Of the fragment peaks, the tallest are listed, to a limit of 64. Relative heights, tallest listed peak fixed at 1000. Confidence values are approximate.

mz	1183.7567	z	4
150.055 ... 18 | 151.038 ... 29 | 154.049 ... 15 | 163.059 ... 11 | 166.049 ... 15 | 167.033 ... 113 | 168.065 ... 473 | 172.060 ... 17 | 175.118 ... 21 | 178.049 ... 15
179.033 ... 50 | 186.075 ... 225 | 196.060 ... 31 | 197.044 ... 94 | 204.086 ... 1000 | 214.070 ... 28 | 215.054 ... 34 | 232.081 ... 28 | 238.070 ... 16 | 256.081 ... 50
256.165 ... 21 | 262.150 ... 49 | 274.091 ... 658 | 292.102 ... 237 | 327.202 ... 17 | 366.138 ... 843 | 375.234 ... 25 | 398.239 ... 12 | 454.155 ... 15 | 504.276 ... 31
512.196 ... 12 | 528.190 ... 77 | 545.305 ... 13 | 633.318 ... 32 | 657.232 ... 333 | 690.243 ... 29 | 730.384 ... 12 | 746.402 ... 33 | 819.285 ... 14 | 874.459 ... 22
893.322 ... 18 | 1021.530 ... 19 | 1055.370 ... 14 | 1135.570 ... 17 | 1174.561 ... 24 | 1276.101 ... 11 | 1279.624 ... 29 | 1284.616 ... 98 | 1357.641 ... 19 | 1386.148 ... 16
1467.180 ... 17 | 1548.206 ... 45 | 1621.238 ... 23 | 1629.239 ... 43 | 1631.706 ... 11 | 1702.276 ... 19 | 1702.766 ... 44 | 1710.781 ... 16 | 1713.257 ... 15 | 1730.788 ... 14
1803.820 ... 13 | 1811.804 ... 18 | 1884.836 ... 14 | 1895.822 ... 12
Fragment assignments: 175.118 = y1 +R, 262.150 = y2 +S, 375.234 = y3 +I, 504.276 = y4 +E, 633.318 = y5 +E, 746.402 = y6 +L, 874.459 = y7 +Q, 1021.530 = y8 +F, 1135.570 = y9 +N, 1279.624 = y11 +GS, 256.165 = b3 +AAL, 327.202 = b4 +A, 398.239 = b5 +A, 545.305 = b6 +F, 730.384 = b8 +NA, 1803.820 = y16-NH3, 168.065 = oxonium HexNAc-2H2O, 186.075 = oxonium HexNAc-H2O, 204.086 = oxonium HexNAc, 274.091 = oxonium NeuAc-H2O, 292.102 = oxonium NeuAc, 366.138 = oxonium HexHexNAc, 528.190 = oxonium Hex2HexNAc, 657.232 = oxonium HexHexNAcNeuAc, 1284.616 = Y1++, 1386.148 = Y2++, 1467.180 = Y3++, 1548.206 = Y4++, 1629.239 = Y5++
Peptide call: AALAAFNAQNNGSNFQLEEISR with an N-glycan of about 2367 Da, composition not settled, good

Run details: The sample: material: plasma. enzyme=trypsin. The peptide ions were fragmented by HCD.